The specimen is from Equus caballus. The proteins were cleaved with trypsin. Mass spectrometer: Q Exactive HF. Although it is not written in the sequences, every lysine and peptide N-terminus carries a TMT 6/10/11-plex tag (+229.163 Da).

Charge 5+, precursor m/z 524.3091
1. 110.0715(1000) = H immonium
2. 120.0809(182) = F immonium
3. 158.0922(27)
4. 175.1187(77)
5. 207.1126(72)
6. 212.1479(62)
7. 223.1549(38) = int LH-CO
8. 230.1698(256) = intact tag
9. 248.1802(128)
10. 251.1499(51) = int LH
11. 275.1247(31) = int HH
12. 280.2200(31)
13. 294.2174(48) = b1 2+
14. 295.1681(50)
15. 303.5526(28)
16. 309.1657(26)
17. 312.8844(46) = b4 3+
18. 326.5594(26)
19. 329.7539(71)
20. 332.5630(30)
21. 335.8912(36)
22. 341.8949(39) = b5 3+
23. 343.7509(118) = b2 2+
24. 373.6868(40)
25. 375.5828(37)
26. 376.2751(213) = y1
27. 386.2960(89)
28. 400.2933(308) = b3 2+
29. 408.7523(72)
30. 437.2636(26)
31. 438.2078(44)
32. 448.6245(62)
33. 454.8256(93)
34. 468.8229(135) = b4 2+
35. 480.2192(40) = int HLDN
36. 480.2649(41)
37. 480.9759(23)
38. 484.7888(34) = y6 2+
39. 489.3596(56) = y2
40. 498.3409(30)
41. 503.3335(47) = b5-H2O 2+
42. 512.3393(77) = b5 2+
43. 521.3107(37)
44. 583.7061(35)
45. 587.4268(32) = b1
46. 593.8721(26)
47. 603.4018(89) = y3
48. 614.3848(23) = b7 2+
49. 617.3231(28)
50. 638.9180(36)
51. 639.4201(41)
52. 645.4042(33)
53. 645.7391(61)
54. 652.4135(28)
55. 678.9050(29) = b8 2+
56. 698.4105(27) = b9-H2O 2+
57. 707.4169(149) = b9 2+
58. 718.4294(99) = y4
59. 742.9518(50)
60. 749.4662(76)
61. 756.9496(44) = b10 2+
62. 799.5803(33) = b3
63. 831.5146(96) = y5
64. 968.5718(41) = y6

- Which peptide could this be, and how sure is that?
  - KVLHSFGEGVHHLDNLK, 99%